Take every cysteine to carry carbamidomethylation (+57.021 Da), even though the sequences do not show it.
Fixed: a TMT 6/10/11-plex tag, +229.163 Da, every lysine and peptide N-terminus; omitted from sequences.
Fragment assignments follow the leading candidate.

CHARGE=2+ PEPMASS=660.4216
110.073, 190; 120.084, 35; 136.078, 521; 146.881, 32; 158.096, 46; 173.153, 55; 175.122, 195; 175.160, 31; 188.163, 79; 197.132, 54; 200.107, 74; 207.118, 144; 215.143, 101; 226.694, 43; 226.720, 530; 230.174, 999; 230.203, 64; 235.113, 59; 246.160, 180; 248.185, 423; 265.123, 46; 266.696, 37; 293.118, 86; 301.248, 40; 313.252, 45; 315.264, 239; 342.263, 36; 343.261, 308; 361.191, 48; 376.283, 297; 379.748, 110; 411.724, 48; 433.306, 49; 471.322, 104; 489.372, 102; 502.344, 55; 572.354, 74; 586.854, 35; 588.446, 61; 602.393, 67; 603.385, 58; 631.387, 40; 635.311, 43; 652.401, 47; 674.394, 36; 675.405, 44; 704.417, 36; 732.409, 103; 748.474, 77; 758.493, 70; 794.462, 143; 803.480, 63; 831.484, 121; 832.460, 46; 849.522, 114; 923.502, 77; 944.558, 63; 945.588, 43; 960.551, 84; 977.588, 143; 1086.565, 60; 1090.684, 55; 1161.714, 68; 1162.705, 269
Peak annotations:
376.283 y1
489.372 y2
588.446 y3
748.474 y4
849.522 y5
977.588 y6
343.261 b1
471.322 b2
732.409 b4
831.484 b5
944.558 b6
960.551 y6-NH3
315.264 a1
704.417 a4
803.480 a5
230.174 whole tag
Candidate: LQTCVLK
Confidence in the match: 95%
Runners-up: IQTCVLK (5%)
The sequence fits with Ile and with Leu.
PTMs: only the fixed ones
Monoisotopic mass: 1318.8048 Da
Mass error: +18.0 ppm
Explained intensity: 38%
Bond coverage: 6 of 6
Observed mass: 1318.829 Da
Order not shown by the fragments: none

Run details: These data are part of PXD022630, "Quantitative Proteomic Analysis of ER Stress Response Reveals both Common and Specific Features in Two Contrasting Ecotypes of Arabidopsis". The sample under study is from Arabidopsis thaliana. Sample conditions: material: whole seedlings. Peptides were generated by digestion with trypsin. Data were collected with HCD fragmentation on Q Exactive.